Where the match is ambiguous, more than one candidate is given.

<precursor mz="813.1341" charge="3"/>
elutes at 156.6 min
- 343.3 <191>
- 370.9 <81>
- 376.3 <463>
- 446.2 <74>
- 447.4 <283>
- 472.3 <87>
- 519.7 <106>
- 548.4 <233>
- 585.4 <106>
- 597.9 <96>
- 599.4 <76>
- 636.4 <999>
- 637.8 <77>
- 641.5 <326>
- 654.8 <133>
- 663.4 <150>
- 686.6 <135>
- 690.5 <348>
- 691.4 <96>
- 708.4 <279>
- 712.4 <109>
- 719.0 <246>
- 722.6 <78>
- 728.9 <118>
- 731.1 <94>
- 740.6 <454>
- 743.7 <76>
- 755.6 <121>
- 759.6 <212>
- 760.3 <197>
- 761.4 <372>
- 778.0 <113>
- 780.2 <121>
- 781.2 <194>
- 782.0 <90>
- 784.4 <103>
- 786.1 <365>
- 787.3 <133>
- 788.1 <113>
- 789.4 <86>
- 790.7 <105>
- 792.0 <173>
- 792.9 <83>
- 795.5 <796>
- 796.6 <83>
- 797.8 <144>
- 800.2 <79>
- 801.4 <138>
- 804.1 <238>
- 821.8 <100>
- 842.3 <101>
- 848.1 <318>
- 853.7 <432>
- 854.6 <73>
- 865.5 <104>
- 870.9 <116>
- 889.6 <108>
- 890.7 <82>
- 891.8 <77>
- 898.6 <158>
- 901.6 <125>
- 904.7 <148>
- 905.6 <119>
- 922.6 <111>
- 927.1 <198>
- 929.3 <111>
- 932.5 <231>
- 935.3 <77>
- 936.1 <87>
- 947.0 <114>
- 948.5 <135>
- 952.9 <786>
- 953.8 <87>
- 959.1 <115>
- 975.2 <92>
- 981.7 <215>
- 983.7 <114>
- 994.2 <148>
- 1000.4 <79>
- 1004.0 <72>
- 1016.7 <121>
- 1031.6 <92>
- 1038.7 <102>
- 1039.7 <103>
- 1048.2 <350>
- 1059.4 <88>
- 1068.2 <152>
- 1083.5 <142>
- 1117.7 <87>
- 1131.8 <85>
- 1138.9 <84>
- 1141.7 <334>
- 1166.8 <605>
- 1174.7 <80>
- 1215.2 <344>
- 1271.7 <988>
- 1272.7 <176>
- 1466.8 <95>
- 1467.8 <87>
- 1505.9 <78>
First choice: (+229.16)-GLLQVLQGQPGGQHPLLEAPR
Assignment confidence: confident
Modifications: a TMT 6/10/11-plex tag on the N-terminus
Molecular formula: C106[13C]4H182N31[15N]O30
Precursor error: +0.0 ppm
Explained intensity: 37%
Cleavages seen: 13 of 20
Protein match: Coiled-coil domain-containing protein 88B (CCDC88B, A6NC98)
Protein positions: 473-493
Taxon: Homo sapiens
Ions assigned: y3 (343.3) | y4 (472.3) | y5 (585.4) | y7 (795.5) | y8 (932.5) | y10 (1117.7) | y11 (1174.7) | y12 (1271.7) | y12++ (636.4) | y14++ (728.9) | b4 (641.5) | b5 (740.6) | b6 (853.7) | b7 (981.7) | b8 (1038.7) | b9 (1166.8) | b13 (1505.9) | b16++ (927.1) | b17++ (983.7) | b18++ (1048.2) | b5-H2O (722.6) | y7 M+1 (796.6) | b6 M+1 (854.6) | y12 M+1 (1272.7)

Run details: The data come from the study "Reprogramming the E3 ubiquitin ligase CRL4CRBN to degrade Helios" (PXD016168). Sample source (organism): Homo sapiens. Recorded for this sample: run type: fraction series; strain: Jurkat; material: cells; health: T-cell acute lymphoblastic leukemia cell line; time: 4 hours; tmt channels: vehicle (DMSO) x3, ALV1 1 µM, ALV2 1 µM; fraction: 23. Digestion: trypsin. Mass spectrometer Orbitrap Fusion Lumos, fragmentation CID. Fragment m/z values are accurate only to about 0.5.